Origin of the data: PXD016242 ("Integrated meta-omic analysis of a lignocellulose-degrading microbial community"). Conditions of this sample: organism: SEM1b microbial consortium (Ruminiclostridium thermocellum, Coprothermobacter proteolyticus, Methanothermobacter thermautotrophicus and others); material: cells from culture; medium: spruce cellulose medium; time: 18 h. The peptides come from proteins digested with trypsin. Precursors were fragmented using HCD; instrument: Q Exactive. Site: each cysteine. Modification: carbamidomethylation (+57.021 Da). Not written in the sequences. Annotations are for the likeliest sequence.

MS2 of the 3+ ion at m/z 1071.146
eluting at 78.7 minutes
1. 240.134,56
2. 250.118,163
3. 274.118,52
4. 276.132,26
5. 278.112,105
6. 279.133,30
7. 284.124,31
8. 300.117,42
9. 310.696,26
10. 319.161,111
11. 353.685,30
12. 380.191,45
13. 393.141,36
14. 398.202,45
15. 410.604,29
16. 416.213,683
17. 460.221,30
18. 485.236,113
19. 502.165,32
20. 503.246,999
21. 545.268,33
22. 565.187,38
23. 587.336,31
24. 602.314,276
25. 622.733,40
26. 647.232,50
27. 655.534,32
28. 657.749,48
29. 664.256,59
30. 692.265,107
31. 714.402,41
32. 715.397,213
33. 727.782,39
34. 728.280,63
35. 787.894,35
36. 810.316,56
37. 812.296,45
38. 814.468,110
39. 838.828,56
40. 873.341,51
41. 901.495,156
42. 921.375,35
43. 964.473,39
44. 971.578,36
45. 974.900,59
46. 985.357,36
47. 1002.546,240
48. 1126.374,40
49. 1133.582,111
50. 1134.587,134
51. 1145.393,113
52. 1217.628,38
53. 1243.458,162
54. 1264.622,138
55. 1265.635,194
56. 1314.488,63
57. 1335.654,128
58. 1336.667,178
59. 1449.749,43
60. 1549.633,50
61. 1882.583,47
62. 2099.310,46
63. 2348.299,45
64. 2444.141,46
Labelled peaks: 319.161 -> y3; 416.213 -> y4; 503.246 -> y5; 602.314 -> y6; 715.397 -> y7; 814.468 -> y8; 901.495 -> y9; 1002.546 -> y10; 1133.582 -> y11; 1264.622 -> y12; 1335.654 -> y13; 278.112 -> b2; 393.141 -> b3; 565.187 -> b5; 664.256 -> b6; 1243.458 -> b11; 1314.488 -> b12; 398.202 -> y4-18; 485.236 -> y5-18; 787.894 -> y16-18^2+; 647.232 -> b6-17; 1126.374 -> b10-18; 250.118 -> a2; 276.132 -> AFG internal; 300.117 -> SPD internal; 1134.587 -> y11 isotope; 1265.635 -> y12 isotope; 1336.667 -> y13 isotope
Shortlist:
1. NYDGDVM[Oxidation]SDMVASAFGSLAMMTSVLVSPDGK (confidence 55%)
2. NYDGDVMSDM[Oxidation]VASAFGSLAMMTSVLVSPDGK (confidence 45%)
Localization is not certain.
From protein: Isocitrate dehydrogenase [NADP] (Cthe_0285, A3DC45) | Location: 269-299 | Precursor neutral mass: 3210.416 Da